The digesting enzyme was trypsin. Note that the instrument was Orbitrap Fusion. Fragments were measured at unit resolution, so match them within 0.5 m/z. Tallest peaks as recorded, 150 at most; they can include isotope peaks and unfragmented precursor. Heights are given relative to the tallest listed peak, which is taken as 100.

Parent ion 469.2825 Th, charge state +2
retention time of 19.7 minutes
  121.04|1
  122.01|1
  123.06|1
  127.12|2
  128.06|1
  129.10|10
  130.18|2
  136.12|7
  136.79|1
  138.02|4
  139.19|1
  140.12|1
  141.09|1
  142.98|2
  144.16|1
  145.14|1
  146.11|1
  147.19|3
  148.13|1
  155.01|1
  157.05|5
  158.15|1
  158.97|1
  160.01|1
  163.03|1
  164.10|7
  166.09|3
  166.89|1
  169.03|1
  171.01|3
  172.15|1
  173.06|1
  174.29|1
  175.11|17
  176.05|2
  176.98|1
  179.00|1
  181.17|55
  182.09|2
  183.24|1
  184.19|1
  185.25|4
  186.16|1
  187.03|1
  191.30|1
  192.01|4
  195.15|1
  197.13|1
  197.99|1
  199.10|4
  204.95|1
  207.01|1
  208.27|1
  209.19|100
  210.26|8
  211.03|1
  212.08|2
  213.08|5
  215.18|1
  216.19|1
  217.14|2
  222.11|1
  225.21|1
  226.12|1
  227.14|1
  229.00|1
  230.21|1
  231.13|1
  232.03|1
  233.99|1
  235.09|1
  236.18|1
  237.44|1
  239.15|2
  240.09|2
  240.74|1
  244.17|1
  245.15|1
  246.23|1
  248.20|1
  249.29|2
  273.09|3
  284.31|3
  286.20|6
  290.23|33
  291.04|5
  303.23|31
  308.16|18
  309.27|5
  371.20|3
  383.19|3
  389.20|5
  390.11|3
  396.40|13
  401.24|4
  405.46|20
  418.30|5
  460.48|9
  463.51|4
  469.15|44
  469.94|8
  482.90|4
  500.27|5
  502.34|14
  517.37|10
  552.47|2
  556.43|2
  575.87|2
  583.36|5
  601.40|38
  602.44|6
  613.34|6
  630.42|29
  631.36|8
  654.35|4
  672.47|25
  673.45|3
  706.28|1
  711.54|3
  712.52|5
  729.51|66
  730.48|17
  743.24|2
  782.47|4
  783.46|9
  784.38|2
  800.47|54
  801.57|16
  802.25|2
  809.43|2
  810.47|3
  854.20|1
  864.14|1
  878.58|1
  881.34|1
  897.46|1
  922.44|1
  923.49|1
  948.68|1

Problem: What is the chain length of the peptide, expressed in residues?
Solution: 8 residues.

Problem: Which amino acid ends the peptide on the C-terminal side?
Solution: Residue: lysine (K).

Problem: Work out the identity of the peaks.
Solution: 129.10: y1-H2O, 147.19: y1, 181.17: a2, 209.19: b2, 286.20: y2-NH3, 290.23: b3-H2O, 303.23: y2, 308.16: b3, 396.40: b7++, 418.30: y3, 460.48: parent-H2O++, 500.27: y4-NH3, 502.34: b5-H2O, 517.37: y4, 613.34: y5-NH3, 630.42: y5, 631.36: y5 isotope, 711.54: y6-H2O, 712.52: y6-NH3, 729.51: y6, 730.48: y6 isotope, 782.47: y7-H2O, 783.46: y7-NH3, 784.38: y7-NH3 isotope, 800.47: y7, 801.57: y7 isotope

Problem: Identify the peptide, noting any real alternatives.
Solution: HAVIVDRK
P(correct): 99%
Other possibilities: -

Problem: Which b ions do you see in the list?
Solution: b2, b3 and b7.

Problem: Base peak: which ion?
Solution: The signal at m/z 209.19 corresponds to b2, namely the first 2 residues (HA), charge 1+.

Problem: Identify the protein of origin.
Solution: Multifunctional 2-oxoglutarate metabolism enzyme (kgd, A0R2B1), residues 912 to 919.